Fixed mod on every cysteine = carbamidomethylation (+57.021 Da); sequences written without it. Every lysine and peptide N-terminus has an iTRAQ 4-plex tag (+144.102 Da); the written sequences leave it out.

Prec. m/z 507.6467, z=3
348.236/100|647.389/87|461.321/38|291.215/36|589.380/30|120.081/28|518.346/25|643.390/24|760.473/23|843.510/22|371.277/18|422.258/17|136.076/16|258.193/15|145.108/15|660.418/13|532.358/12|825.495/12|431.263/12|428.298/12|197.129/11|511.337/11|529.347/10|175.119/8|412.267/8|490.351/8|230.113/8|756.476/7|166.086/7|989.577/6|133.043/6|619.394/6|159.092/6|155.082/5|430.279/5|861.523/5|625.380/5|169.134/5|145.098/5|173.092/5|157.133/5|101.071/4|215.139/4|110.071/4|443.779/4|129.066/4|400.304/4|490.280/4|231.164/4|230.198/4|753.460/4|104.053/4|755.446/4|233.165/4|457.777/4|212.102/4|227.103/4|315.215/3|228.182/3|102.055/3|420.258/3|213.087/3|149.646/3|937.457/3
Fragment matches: 291.215 y1, 348.236 y2, 461.321 y3, 231.164 y3(2+), 532.358 y4, 589.380 y5, 660.418 y6, 258.193 b1, 371.277 b2, 518.346 b3, 647.389 b4, 760.473 b5, 861.523 b6, 989.577 b8, 643.390 y6-17, 843.510 b6-18, 230.198 a1, 490.351 a3, 619.394 a4, 101.071 internal-AG-28, 129.066 internal-AG, 145.098 internal-TA-28, 155.082 internal-TA-18, 173.092 internal-TA, 197.129 internal-IT-18, 212.102 internal-TAG-18, 215.139 internal-IT, 230.113 internal-TAG, 102.055 immonium E, 120.081 immonium F, 145.108 cleaved tag
ID: ILFEITAGALGK
Match probability: 99%
Mass error: -2.3 ppm
Backbone bonds with an ion: 11 of 11
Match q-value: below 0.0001
Protein match: Charged multivesicular body protein 3 (Chmp3, Q9CQ10)
Position in protein: 168-179
Organism: Mus musculus
Measured neutral mass: 1519.918 Da

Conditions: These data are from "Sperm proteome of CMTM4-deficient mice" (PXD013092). Taxon: Mus musculus. Sample details: material: sperm; itraq mix: Cmtm4 knockout and wild type. Proteins were cut into peptides with trypsin. Instrument used: Q Exactive.